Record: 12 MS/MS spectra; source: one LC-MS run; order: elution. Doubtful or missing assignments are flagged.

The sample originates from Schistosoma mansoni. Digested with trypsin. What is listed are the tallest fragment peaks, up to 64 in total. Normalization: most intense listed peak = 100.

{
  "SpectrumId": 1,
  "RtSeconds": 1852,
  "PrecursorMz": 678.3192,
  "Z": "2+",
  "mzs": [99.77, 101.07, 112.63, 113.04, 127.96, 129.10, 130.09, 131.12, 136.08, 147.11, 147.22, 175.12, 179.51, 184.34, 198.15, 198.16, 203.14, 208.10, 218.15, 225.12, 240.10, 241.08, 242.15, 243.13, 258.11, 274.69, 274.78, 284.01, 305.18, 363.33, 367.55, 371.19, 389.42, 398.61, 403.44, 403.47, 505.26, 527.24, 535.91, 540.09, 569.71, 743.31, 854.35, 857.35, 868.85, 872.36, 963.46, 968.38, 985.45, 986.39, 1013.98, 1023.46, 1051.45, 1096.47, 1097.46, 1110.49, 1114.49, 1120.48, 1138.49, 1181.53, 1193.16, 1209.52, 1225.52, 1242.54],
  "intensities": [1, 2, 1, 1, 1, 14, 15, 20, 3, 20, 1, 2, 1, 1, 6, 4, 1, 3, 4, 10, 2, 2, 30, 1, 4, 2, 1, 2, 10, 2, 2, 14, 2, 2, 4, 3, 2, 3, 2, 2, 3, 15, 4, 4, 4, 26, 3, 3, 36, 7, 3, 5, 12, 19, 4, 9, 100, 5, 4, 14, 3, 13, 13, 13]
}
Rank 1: IQELESEAESAK plus a sodium ion in place of a proton (+21.982 Da), site not determined (0.90)
Fragment ions:
- 101.07: Imm-Q
- 129.10: y1-H2O
- 130.09: y1-NH3
- 147.11: y1
- 218.15: y2
- 225.12: b2-NH3
- 240.10: int(QE-H2O)
- 242.15: b2
- 243.13: int(EL)
- 258.11: int(QE)
- 305.18: y3
- 371.19: b3
- 527.24: y5
- 743.31: y7
- 854.35: y8-H2O
- 872.36: y8
- 985.45: y9
- 1023.46: a9
- 1051.45: b9
- 1096.47: y10-H2O
- 1097.46: y10-NH3
- 1110.49: a10
- 1114.49: y10
- 1120.48: b10-H2O
- 1138.49: b10
- 1181.53: a11
- 1209.52: b11
- 1225.52: y11-NH3
- 1242.54: y11

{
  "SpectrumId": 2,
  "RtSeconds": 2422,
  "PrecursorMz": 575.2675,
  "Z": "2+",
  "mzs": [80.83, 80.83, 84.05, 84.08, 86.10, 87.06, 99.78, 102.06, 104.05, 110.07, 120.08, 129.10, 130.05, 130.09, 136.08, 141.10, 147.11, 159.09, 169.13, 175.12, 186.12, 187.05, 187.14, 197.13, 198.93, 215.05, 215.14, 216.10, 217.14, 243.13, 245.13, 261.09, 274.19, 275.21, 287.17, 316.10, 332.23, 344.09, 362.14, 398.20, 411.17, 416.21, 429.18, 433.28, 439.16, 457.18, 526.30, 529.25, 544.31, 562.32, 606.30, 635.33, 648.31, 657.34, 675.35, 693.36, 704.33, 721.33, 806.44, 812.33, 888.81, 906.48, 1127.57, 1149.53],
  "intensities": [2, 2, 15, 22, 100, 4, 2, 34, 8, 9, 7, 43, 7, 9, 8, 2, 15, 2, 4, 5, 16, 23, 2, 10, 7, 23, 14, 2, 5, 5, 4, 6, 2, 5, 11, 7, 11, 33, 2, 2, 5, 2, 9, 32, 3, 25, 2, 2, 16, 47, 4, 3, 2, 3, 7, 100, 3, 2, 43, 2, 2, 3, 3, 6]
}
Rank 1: C(pyrocam)AELMETGKK (0.75)
Fragment ions:
- 84.05: Imm-E-H2O
- 84.08: Imm-K-NH3
- 86.10: Imm-L/I
- 102.06: Imm-E
- 104.05: Imm-M
- 129.10: y1-H2O
- 130.09: y1-NH3
- 147.11: y1
- 186.12: int(GK)
- 187.05: a2
- 215.05: b2
- 215.14: int(EL-CO)
- 217.14: int(LM-CO)
- 243.13: int(EL)
- 245.13: int(LM)
- 261.09: int(ME)
- 275.21: y2
- 287.17: int(TGK)
- 316.10: a3
- 332.23: y3
- 344.09: b3
- 362.14: int(MET)
- 416.21: int(ETGK)
- 429.18: a4
- 433.28: y4
- 439.16: b4-H2O
- 457.18: b4
- 544.31: y5-H2O
- 562.32: y5
- 675.35: y6-H2O
- 693.36: y6
- 806.44: y7
- 1149.53: prec

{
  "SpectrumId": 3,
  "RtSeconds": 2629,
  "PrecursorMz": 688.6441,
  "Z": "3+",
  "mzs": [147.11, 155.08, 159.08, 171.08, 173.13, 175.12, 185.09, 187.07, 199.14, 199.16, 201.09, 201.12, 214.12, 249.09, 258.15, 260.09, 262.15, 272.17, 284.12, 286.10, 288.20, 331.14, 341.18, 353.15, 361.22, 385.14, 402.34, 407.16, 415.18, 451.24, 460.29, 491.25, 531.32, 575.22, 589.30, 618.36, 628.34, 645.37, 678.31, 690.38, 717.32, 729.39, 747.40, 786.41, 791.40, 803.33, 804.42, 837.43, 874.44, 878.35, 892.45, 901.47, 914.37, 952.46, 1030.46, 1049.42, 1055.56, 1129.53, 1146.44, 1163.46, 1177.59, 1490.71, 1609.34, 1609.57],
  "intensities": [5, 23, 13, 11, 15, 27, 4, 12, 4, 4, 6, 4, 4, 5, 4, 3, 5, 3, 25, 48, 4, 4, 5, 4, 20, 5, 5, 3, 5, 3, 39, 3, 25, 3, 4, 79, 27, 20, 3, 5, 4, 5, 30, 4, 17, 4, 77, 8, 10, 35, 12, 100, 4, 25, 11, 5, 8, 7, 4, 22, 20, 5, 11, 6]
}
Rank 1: IGEDGFSGDP(ox)GDPGESAVVSR (0.70)
Fragment ions:
- 155.08: int(PG)
- 159.08: int(SA)
- 171.08: int(P(ox)G)
- 175.12: y1
- 187.07: int(GE)
- 199.14: int(VV)
- 258.15: int(SAV)
- 260.09: int(SGD)
- 262.15: y2
- 284.12: int(PGE)
- 286.10: int(GDP(ox))
- 361.22: y3
- 407.16: int(DGFS)
- 415.18: b4
- 451.24: y9^2+
- 460.29: y4
- 531.32: y5
- 618.36: y6
- 729.39: y7-H2O
- 747.40: y7
- 786.41: y8-H2O
- 804.42: y8
- 878.35: b9
- 901.47: y9
- 1163.46: b12

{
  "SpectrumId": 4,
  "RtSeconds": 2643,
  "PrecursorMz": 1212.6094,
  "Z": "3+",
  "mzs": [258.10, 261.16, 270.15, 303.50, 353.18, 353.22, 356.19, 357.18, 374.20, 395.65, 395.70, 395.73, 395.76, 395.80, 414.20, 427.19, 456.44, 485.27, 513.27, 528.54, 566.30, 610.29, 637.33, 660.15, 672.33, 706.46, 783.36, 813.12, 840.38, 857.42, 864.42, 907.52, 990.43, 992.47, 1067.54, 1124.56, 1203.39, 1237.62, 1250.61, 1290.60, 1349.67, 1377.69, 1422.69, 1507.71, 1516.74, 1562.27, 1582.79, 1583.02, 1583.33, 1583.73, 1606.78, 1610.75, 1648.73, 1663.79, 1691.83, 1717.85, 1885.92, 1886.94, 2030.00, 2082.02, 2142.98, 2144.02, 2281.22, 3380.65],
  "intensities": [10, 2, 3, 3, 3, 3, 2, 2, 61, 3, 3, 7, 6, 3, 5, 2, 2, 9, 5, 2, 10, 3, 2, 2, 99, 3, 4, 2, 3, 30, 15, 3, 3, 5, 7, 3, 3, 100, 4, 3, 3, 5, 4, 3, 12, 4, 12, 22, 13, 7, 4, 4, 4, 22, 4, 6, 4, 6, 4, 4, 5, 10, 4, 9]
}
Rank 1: VGVP(ox)GSP(ox)GSIGGIGDRGPP(ox)GPIGPSGQP(ox)GPIGQP(ox)GQP(ox)GGK (0.30)
Fragment ions:
- 261.16: y3
- 270.15: int(GVP(ox))
- 356.19: y4-H2O
- 357.18: y4-NH3
- 374.20: y4
- 427.19: int(QP(ox)GQ)
- 485.27: a6
- 513.27: b6
- 566.30: int(P(ox)GPIGQ)
- 672.33: y7
- 783.36: y8-NH3
- 840.38: y9-NH3
- 857.42: y9
- 1067.54: y11
- 1124.56: y12
- 1237.62: y13
- 1422.69: y15
- 1562.27: y34^2+
- 1606.78: y17
- 1663.79: y18
- 2030.00: b23
- 3380.65: y37

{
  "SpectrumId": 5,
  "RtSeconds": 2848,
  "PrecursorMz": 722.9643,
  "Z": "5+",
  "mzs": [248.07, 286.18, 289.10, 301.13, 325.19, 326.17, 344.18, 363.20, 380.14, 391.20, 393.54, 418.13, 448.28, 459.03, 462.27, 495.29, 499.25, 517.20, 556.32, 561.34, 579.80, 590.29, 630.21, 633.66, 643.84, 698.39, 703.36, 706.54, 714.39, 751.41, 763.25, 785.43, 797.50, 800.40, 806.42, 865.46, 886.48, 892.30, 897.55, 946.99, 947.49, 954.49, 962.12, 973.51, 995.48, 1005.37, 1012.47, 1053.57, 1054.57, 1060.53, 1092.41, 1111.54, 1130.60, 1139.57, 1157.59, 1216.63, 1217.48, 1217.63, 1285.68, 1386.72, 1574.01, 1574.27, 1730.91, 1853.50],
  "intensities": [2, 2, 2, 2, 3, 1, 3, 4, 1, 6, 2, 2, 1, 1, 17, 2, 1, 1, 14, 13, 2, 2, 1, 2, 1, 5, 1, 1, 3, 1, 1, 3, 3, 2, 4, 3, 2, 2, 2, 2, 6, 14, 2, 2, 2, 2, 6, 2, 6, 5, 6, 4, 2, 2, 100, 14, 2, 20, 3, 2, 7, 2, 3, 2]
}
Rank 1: LTQTALVHYTDVSC(cam)QYTELTKPSSTSHVVTSR isolated at M+1 (0.85)
Modifications: carbamidomethylation on C14; Elemental formula: C155H249N43O54S; Calculated mass: 3608.7781 Da; Matched intensity: 56%; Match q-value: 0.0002
Fragment ions:
- 286.18: int(TAL)
- 289.10: int(C(cam)Q)
- 301.13: int(HY)
- 325.19: b3-H2O
- 326.17: b3-NH3
- 344.18: int(TEL)
- 363.20: y3
- 380.14: int(YTD)
- 462.27: y4
- 517.20: int(HYTD)
- 561.34: y5
- 698.39: y6
- 785.43: y7
- 806.42: y15-NH3^2+
- 865.46: y16^2+
- 886.48: y8
- 946.99: y17^2+
- 947.49: y17^2+ M+1
- 973.51: y9
- 1060.53: y10
- 1139.57: y11-H2O
- 1157.59: y11
- 1285.68: y12
- 1386.72: y13

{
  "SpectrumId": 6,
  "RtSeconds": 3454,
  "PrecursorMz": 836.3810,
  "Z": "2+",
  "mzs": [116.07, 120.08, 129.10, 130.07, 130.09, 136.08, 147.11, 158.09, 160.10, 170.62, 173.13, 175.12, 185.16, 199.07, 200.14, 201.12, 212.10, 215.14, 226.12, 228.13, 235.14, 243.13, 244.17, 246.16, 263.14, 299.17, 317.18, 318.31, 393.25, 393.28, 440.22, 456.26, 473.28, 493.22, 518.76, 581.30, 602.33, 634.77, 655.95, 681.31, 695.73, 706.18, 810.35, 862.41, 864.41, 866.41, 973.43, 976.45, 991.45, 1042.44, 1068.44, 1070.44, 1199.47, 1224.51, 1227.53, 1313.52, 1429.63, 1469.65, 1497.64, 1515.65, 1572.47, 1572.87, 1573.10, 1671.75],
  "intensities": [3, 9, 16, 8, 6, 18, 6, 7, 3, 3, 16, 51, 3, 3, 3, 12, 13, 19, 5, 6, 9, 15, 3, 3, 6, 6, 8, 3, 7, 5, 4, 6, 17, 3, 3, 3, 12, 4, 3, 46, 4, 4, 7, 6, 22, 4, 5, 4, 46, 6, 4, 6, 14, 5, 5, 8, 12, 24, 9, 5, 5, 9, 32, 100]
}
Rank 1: LESTLDEMEENLAR and a sodium ion in place of a proton (+21.982 Da), position not fixed by the fragments (0.90)
Fragment ions:
- 158.09: y1-NH3
- 175.12: y1
- 200.14: int(NL-CO)
- 215.14: a2
- 228.13: int(NL)
- 243.13: b2
- 246.16: y2
- 299.17: int(NLA)
- 456.26: y4-NH3
- 473.28: y4
- 602.33: y5
- 681.31: b6
- 810.35: b7
- 862.41: y7
- 973.43: y8-H2O
- 991.45: y8
- 1042.44: a9
- 1070.44: b9
- 1199.47: b10
- 1224.51: y10-NH3
- 1313.52: b11
- 1429.63: y12
- 1469.65: a13
- 1497.64: b13
- 1671.75: prec

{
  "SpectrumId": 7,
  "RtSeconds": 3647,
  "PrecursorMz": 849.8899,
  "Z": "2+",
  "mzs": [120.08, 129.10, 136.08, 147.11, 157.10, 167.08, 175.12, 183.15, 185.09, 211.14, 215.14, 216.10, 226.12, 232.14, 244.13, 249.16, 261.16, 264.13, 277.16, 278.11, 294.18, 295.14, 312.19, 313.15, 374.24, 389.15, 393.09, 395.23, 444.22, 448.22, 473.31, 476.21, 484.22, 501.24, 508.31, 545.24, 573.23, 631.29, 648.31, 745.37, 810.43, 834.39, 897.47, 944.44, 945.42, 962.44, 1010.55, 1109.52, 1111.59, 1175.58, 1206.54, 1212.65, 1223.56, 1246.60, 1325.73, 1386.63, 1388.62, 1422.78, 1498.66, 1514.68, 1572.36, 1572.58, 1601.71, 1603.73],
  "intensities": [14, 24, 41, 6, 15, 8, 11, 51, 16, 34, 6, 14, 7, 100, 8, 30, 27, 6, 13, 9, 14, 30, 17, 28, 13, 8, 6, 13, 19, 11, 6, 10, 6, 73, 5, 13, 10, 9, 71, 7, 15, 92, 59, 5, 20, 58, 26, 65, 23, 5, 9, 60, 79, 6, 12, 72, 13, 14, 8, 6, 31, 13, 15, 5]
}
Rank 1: PSQYNFQWFGPDGR (0.99)
Modifications: none; Elemental formula: C79H103N21O22; Calculated mass: 1697.7587 Da; Precursor error: +3.9 ppm; Matched intensity: 60%; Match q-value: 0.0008
Fragment ions:
- 120.08: Imm-F
- 136.08: Imm-Y
- 157.10: a2
- 167.08: b2-H2O
- 175.12: y1
- 185.09: b2
- 216.10: int(SQ)
- 232.14: y2
- 278.11: int(YN)
- 295.14: b3-H2O
- 313.15: b3
- 444.22: y4
- 448.22: a4
- 476.21: b4
- 484.22: y5-NH3
- 501.24: y5
- 573.23: b5-NH3
- 631.29: y6-NH3
- 648.31: y6
- 834.39: y7
- 944.44: y8-H2O
- 945.42: y8-NH3
- 962.44: y8
- 1109.52: y9
- 1206.54: y10-NH3
- 1223.56: y10
- 1386.63: y11
- 1514.68: y12
- 1601.71: y13

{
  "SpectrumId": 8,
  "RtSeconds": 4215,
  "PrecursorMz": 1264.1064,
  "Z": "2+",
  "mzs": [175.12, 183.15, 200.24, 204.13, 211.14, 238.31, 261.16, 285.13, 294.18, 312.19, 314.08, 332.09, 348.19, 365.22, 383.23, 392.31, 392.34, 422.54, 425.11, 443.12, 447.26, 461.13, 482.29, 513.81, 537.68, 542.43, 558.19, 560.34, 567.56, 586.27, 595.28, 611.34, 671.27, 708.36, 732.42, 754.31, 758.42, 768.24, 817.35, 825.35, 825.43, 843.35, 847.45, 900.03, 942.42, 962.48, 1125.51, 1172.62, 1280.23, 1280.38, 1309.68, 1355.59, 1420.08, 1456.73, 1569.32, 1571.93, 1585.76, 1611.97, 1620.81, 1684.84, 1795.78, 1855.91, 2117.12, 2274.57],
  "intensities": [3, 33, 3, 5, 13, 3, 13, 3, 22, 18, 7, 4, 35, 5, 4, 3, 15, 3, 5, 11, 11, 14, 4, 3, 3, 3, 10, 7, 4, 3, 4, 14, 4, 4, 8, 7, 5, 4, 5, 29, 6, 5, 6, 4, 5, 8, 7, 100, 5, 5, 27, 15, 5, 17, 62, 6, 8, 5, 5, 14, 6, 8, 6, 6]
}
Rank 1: C(pyrocam)STEPITAVEFHPLDDATLVSGGK (0.70)
Fragment ions:
- 183.15: int(PI-CO)
- 204.13: y2
- 211.14: int(PI)
- 261.16: y3
- 285.13: int(FH)
- 294.18: int(PIT-H2O)
- 312.19: int(PIT)
- 314.08: b3-H2O
- 332.09: b3
- 348.19: y4
- 383.23: int(PITA)
- 443.12: b4-H2O
- 447.26: y5
- 461.13: b4
- 482.29: int(PITAV)
- 558.19: b5
- 560.34: y6
- 611.34: int(PITAVE)
- 671.27: b6
- 732.42: y8
- 754.31: b7-H2O
- 825.35: b8-H2O
- 843.35: b8
- 847.45: y9
- 942.42: b9
- 962.48: y10
- 1172.62: y12
- 1309.68: y13
- 1355.59: b12
- 1456.73: y14
- 1585.76: y15
- 1684.84: y16
- 1795.78: b16

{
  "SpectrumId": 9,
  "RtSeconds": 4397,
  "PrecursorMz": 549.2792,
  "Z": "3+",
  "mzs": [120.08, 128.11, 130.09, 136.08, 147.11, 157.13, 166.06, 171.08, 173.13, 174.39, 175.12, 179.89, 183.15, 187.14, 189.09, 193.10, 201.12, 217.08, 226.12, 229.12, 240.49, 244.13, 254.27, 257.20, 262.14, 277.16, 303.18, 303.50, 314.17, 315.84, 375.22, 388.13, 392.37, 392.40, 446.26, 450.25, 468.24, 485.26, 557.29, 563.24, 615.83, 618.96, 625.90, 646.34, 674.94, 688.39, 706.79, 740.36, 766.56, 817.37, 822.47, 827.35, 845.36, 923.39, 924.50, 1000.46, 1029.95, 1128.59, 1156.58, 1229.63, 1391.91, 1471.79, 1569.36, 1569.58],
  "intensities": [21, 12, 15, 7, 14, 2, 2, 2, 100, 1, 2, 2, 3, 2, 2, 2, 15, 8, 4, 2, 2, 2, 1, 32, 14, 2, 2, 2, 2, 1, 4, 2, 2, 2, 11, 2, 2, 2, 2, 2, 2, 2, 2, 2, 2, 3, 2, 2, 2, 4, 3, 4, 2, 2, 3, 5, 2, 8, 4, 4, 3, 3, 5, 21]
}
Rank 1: none found

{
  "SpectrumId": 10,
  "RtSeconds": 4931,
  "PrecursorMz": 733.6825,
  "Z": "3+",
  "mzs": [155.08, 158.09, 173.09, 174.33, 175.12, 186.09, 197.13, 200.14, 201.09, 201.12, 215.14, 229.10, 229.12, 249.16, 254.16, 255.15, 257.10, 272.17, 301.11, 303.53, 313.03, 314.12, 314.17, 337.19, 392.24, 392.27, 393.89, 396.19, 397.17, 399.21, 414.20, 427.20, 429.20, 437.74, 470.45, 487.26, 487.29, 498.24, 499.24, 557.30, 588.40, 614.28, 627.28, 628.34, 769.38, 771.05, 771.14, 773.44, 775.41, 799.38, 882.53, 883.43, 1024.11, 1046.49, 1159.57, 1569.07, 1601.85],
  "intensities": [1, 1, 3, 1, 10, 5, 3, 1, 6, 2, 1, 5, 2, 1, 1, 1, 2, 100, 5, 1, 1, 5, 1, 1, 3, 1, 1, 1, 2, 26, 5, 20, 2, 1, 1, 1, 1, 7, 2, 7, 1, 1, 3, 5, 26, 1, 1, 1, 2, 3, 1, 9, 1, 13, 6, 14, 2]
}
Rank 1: C(pyrocam)IGIAEIDGQIYNPDGIDPR (0.75)
Fragment ions:
- 158.09: y1-NH3
- 173.09: int(AE-CO)
- 175.12: y1
- 186.09: int(GQ)
- 201.09: int(AE)
- 201.12: int(ID-CO)
- 229.10: a2
- 229.12: int(ID)
- 254.16: y2-H2O
- 255.15: y2-NH3
- 257.10: b2
- 272.17: y2
- 301.11: int(DGQ)
- 314.12: b3
- 314.17: int(IAE)
- 399.21: a4
- 414.20: int(IDGQ)
- 427.20: b4
- 429.20: int(AEID)
- 498.24: b5
- 557.30: y5
- 627.28: b6
- 769.38: y7
- 883.43: y8
- 1046.49: y9
- 1159.57: y10

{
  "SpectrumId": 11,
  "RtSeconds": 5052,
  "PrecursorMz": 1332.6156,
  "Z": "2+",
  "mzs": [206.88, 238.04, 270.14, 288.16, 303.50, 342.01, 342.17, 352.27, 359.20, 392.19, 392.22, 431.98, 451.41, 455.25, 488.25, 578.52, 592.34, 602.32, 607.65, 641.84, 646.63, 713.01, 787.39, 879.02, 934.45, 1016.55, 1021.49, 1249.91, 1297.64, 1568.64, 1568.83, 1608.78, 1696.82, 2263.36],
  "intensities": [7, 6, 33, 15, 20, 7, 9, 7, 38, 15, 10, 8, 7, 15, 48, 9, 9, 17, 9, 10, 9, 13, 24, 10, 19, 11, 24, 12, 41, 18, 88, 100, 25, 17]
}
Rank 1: SSLYWSDESPVDYLSFALDEPSR isolated at M+1 (0.90)
Modifications: none; Elemental formula: C120H171N27O42; Calculated mass: 2662.2075 Da; Matched intensity: 45%; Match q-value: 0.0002
Fragment ions:
- 270.14: b3-H2O
- 288.16: b3
- 359.20: y3
- 488.25: y4
- 787.39: y7
- 1021.49: y9
- 1297.64: y11
- 1608.78: y14

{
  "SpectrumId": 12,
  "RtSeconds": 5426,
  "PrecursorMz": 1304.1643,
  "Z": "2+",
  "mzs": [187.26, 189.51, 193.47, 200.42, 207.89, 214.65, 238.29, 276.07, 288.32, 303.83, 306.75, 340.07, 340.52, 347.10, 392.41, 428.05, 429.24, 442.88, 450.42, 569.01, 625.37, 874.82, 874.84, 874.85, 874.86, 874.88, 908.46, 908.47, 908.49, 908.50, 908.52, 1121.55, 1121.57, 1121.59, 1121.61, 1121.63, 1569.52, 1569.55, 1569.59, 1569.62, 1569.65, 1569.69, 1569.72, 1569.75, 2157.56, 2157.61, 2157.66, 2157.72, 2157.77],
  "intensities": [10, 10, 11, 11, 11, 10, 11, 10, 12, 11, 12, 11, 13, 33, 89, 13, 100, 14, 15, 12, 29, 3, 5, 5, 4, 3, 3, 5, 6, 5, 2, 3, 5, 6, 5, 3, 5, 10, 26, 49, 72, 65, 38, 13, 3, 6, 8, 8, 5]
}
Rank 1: no peptide assigned